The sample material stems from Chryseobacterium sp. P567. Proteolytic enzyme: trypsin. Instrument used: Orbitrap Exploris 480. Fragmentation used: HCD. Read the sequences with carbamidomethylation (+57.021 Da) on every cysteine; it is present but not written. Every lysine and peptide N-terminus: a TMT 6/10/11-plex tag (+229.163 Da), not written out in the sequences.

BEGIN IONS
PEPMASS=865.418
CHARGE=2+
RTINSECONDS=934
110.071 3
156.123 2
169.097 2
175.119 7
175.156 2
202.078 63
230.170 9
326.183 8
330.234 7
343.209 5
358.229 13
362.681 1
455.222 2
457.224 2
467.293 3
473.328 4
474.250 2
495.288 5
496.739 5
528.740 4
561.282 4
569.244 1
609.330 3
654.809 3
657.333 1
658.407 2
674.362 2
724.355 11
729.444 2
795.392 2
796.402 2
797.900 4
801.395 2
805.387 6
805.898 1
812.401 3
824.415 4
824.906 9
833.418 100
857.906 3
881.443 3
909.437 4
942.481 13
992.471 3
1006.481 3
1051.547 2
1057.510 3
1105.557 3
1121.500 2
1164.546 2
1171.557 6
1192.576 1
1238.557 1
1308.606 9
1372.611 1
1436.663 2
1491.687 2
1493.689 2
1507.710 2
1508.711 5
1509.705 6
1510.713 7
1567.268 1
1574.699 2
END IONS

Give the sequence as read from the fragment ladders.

Since the precursor at m/z 865.418 has charge 2+, its neutral mass is 1728.821 Da.

y series, C-terminal residue first, counted from water plus a proton (19.018):
y1 175.119: +156.101 = R
y3 343.209: +168.090 = a gap that may be A + P (this step gives no order)
y4 474.250: +131.041 = M
y5 561.282: +87.032 = S
y6 674.362: +113.080 = L/I
y? 1006.481: +332.119 = residues left unassigned
y? 1121.500: +115.019 = D
y? 1372.611: +251.111 = a gap that may be H + N (this step gives no order)
Whole peptide (MH+) minus the last y ion: 357.22 = Q with the terminal +229.16

Reading from the N-terminal end, the b series starts at a proton (1.007):
b1 358.229: +357.222 = Q with the terminal +229.16
b2 495.288: +137.059 = H
b3 609.330: +114.042 = N
b4 724.355: +115.025 = D
b5 795.392: +71.037 = A
b6 909.437: +114.045 = N

Given the precursor mass, the b ion at 909.437 and the y ion at 674.362 break bonds that are 147.04 apart: M(+15.99)

So far the sequence reads QHNDANM[+15.9949]LSM{168.090}R, with masses in place of the unread parts. Leu and Ile weigh the same, so both are written L.

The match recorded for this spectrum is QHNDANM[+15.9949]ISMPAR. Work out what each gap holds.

Gap 168.090 -> PA (168.090)
Total: 1728.824 Da calculated, 1728.821 Da from the precursor.

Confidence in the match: near certain
Labelled peaks: 175.12 y1; 343.21 y3; 474.25 y4; 561.28 y5; 674.36 y6; 1006.48 y9; 1121.50 y10; 1372.61 y12; 358.23 b1; 495.29 b2; 609.33 b3; 724.36 b4; 795.39 b5; 909.44 b6; 455.22 b6^2+; 528.74 b7^2+; 326.18 y3-NH3; 457.22 y4-NH3; 657.33 y6-NH3; 942.48 y9-CH4SO; 1057.51 y10-CH4SO; 1171.56 y11-CH4SO; 1308.61 y12-CH4SO; 992.47 b7-CH4SO; 1105.56 b8-CH4SO; 330.23 a1; 467.29 a2; 881.44 a6; 833.42 precursor-CH4SO^2+; 110.07 immonium H; 230.17 intact tag